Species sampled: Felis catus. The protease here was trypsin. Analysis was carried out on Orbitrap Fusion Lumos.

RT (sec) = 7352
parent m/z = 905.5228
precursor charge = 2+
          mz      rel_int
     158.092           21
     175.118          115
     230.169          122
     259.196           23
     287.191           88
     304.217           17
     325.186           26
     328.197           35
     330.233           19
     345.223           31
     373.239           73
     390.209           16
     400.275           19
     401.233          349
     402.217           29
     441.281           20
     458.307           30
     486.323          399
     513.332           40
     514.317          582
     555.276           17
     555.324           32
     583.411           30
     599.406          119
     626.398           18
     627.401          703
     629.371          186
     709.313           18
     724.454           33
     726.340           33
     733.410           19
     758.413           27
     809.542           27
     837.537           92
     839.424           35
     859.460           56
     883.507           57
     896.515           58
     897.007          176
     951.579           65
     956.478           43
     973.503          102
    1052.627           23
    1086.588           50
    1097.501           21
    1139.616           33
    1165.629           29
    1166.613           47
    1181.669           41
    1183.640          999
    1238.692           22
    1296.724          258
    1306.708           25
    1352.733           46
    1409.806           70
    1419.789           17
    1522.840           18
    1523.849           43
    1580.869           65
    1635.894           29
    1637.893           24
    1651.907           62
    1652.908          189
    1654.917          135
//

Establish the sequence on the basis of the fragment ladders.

Precursor m/z 905.5228 at 2+ works out to 1809.031 Da neutral mass.

For the y series, read from the C-terminus and start from water plus a proton (19.018):
y1 175.118: +156.100 = R
y3 345.223: +170.105 = a gap consistent with A + V, or G + L/I
y4 458.307: +113.084 = L/I
y6 629.371: +171.064 = a gap consistent with G + N
y7 758.413: +129.042 = E
y8 859.460: +101.047 = T
y9 973.503: +114.043 = N
y10 1086.588: +113.085 = L/I
y11 1183.640: +97.052 = P
y12 1296.724: +113.084 = L/I
y13 1409.806: +113.082 = L/I
y14 1523.849: +114.043 = N
Subtracting the last y ion from MH+: 286.19 = G with the terminal +229.16

b series (read from the N-terminus; start 1.007, a proton):
b1 287.191: +286.184 = G with the terminal +229.16
b2 401.233: +114.042 = N
b3 514.317: +113.084 = L/I
b4 627.401: +113.084 = L/I
b5 724.454: +97.053 = P
b6 837.537: +113.083 = L/I
b7 951.579: +114.042 = N
b8 1052.627: +101.048 = T
b9 1181.669: +129.042 = E
b10 1238.692: +57.023 = G
b11 1352.733: +114.041 = N
b13 1522.840: +170.107 = a gap consistent with A + V, or G + L/I
MH+ minus water minus the last b ion: 269.19 = a gap consistent with L/I + R

Between the cleavages of b 1522.840 and y 345.223, by the precursor mass: 57.02 = G
Between the cleavages of b 1522.840 and y 175.118, by the precursor mass: 113.09 = L/I

With a calculated mass of 1809.031 Da, (tmt)-GNILPINTEGNIGIR is the matched peptide. Note that the steps do not separate L from I.

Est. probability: 99%
Assignments: 158.092 y1-17, 175.118 y1, 230.169 tag ion, 259.196 a1, 287.191 b1, 325.186 internal PIN, 328.197 y3-17, 345.223 y3, 373.239 a2, 401.233 b2, 441.281 y4-17, 458.307 y4, 486.323 a3, 514.317 b3, 555.276 internal PINTE, 555.324 y5-17, 599.406 a4, 627.401 b4, 629.371 y6, 724.454 b5, 758.413 y7, 809.542 a6, 837.537 b6, 859.460 y8, 896.515 prec-18^2, 897.007 prec-17^2, 951.579 b7, 956.478 y9-17, 973.503 y9, 1052.627 b8, 1086.588 y10, 1165.629 y11-18, 1166.613 y11-17, 1181.669 b9, 1183.640 y11, 1238.692 b10, 1296.724 y12, 1352.733 b11, 1409.806 y13, 1522.840 b13, 1523.849 y14